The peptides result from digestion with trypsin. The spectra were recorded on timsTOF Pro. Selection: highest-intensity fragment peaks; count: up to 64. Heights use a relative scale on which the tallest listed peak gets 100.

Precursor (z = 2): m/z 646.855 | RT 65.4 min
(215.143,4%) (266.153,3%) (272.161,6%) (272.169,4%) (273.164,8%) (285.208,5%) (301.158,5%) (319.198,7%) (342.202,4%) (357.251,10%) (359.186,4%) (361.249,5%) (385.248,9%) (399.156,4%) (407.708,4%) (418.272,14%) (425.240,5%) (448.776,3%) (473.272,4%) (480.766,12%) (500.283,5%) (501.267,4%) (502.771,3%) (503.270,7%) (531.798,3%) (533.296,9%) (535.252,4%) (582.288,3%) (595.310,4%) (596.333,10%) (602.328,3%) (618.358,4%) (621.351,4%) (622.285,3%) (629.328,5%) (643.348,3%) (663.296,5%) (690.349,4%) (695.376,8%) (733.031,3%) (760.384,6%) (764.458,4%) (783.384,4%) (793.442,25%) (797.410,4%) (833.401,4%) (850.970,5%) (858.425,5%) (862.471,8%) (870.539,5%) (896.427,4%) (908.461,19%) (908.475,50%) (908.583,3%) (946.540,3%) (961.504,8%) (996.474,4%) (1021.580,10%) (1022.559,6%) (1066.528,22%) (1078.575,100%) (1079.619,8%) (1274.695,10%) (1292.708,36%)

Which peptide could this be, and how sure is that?
TLGIDFIDVATK
Match confidence: near certain
Lower-ranked matches: none

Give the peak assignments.
215.143 → b2
272.161 → b3
319.198 → y3
357.251 → a4
385.248 → b4
418.272 → y4
502.771 → y9-17^2
533.296 → y5
596.333 → y11^2
629.328 → b6-18
793.442 → y7
908.475 → y8
1078.575 → y10
1292.708 → parent

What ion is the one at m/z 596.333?
m/z 596.333, ion y11^2, the last 11 residues (LGIDFIDVATK), charge 2+.

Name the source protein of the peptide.
Carbamoyl-phosphate synthase [ammonia], mitochondrial (CPS1, A0AAA9S1Z9), residues 1287 to 1298.